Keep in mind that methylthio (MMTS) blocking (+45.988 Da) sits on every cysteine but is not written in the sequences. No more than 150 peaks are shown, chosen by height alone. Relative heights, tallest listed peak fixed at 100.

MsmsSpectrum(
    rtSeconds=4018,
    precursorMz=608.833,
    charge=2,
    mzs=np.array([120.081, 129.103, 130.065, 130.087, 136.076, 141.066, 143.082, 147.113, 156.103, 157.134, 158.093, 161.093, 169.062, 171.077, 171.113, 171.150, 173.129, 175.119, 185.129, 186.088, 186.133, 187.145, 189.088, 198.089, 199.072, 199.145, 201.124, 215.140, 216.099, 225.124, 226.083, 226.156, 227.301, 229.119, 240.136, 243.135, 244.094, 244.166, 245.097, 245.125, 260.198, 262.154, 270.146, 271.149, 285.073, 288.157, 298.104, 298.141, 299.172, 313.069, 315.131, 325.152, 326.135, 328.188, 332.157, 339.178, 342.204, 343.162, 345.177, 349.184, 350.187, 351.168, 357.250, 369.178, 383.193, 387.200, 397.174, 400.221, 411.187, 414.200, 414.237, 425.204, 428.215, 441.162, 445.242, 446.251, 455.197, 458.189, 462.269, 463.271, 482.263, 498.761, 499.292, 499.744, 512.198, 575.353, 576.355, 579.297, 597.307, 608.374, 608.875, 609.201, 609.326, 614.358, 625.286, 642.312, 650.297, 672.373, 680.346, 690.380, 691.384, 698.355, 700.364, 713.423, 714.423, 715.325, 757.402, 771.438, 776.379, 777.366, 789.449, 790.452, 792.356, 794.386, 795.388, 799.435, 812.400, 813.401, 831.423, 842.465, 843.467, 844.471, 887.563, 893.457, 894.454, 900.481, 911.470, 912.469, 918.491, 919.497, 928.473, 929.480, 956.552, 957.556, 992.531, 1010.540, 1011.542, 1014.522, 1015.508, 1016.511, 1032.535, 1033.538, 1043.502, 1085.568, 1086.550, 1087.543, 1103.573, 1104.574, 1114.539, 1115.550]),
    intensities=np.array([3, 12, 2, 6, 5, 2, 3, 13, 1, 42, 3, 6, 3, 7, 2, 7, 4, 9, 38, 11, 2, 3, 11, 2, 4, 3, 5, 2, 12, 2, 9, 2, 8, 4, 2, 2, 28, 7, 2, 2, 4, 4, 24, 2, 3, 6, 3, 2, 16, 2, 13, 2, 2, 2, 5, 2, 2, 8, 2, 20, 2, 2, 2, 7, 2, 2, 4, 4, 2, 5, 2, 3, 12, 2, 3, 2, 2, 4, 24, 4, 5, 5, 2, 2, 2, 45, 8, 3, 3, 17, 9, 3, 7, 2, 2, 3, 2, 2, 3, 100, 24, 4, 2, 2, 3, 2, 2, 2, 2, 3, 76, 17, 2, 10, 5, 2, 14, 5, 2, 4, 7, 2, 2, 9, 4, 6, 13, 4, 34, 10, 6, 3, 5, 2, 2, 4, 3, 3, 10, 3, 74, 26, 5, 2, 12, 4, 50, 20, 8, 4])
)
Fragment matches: {"175.119": "y1", "262.154": "y2", "349.184": "y3", "462.269": "y4", "575.353": "y5", "690.380": "y6", "789.449": "y7", "918.491": "y8", "1032.535": "y9", "1103.573": "y10", "185.129": "b2", "299.172": "b3", "428.215": "b4", "642.312": "b6", "158.093": "y1-NH3", "245.125": "y2-NH3", "332.157": "y3-NH3", "445.242": "y4-NH3", "672.373": "y6-H2O", "771.438": "y7-H2O", "900.481": "y8-H2O", "1014.522": "y9-H2O", "1015.508": "y9-NH3", "1085.568": "y10-H2O", "1086.550": "y10-NH3", "411.187": "b4-NH3", "625.286": "b6-NH3", "157.134": "a2", "400.221": "a4", "173.129": "int. LS-CO", "186.088": "int. AN", "201.124": "int. LS", "216.099": "int. NE-CO", "226.083": "int. NE-H2O", "229.119": "int. EV", "244.094": "int. NE", "270.146": "int. LSS-H2O", "288.157": "int. LSS", "315.131": "int. ANE", "325.152": "int. NEV-H2O", "328.188": "int. VDI", "342.204": "int. DIL", "343.162": "int. NEV", "414.200": "int. ANEV", "458.189": "int. NEVD", "186.133": "b2 iso1", "245.097": "int. NE iso1", "271.149": "int. LSS-H2O iso1", "350.187": "y3 iso1", "463.271": "y4 iso1", "576.355": "y5 iso1", "691.384": "y6 iso1", "790.452": "y7 iso1", "919.497": "y8 iso1", "1016.511": "y9-NH3 iso1", "1033.538": "y9 iso1", "1104.574": "y10 iso1"}
Interpretation: IANEVDILSSR, 0.90
Elemental formula: C51H89N15O19
Calculated mass: 1215.6459 Da
Backbone bonds with an ion: 10 of 10
Observed mass: 1215.651 Da
Termini: one end was not made by the enzyme

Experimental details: Sampled organism(s): Arabidopsis thaliana. Experimental condition: strain: Col-0; material: seedlings, 7-day-old; extract: streptavidin pull-down of biotinylated proteins, on-bead trypsin digest. The protease used was trypsin. Spectra were acquired by HCD fragmentation; the instrument was Orbitrap Exploris 480.